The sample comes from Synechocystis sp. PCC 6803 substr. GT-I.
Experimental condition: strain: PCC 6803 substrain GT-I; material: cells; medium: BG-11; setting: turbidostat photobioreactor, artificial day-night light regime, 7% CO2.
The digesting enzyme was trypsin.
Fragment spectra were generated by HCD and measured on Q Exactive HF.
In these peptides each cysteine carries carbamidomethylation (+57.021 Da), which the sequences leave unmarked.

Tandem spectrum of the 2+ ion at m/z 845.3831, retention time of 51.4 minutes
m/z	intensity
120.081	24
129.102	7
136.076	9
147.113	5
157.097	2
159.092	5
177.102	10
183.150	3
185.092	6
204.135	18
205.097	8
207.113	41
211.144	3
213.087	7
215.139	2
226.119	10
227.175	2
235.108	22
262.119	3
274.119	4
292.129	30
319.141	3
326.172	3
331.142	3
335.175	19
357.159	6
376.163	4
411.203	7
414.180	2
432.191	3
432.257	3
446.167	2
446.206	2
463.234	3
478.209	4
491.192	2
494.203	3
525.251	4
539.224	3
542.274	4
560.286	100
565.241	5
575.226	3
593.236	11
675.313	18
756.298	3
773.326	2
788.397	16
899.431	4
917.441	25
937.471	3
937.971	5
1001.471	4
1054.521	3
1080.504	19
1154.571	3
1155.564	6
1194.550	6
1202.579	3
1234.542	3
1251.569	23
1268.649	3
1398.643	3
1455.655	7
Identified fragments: y1+ 147.113 | y2+ 204.135 | y3+ 335.175 | y4+ 463.234 | y5+ 560.286 | y6+ 675.313 | y7+ 788.397 | y8+ 917.441 | y9+ 1080.504 | y10+ 1194.550 | y11+ 1251.569 | y12+ 1398.643 | y13+ 1455.655 | b2+ 235.108 | b3+ 292.129 | b7+ 773.326 | y1-H2O+ 129.102 | y4-NH3+ 446.206 | y8-H2O+ 899.431 | y11-NH3+ 1234.542 | b3-H2O+ 274.119 | b5-H2O+ 478.209 | b6-NH3+ 593.236 | b7-NH3+ 756.298 | a2+ 207.113 | FG-CO internal 177.102 | DP-CO internal 185.092 | FG internal 205.097 | DP internal 213.087 | PQ internal 226.119 | GFG internal 262.119 | FGN internal 319.141 | LDP internal 326.172 | PQM internal 357.159 | GFGN internal 376.163 | PQMG internal 414.180 | imm. F 120.081 | imm. Y 136.076
Peptide call: SFGFGNYELDPQMGK
Confidence: confident, 99%
Alternative assignments: -
Chemical formula: C76H108N18O24S; Calculated mass: 1688.7505 Da; Matched intensity: 85%; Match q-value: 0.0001; From protein: Slr1340 protein (slr1340, P74076); Precursor neutral mass: 1688.752 Da